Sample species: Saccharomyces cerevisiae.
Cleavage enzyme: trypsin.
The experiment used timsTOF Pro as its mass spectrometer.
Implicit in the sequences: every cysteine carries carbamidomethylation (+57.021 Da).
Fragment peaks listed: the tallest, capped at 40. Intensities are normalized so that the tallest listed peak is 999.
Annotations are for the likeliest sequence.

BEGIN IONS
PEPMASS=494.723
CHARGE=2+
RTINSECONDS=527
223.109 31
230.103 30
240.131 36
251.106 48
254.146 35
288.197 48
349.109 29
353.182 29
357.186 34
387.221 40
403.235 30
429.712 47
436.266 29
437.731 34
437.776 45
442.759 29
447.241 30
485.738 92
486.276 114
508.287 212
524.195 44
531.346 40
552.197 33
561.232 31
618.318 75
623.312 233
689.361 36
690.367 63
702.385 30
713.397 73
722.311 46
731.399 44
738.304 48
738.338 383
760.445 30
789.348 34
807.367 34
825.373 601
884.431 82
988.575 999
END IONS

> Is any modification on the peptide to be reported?
No modification to report.

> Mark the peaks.
825.373 y7, 738.338 y6, 623.312 y5, 508.287 y4, 251.106 b2, 524.195 a5, 807.367 y7-H2O, 552.197 b5, 223.109 a2

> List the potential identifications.
YSDDAYVR
Confidence: near certain
Other possibilities: nothing close

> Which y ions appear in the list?
y4, y5, y6 and y7.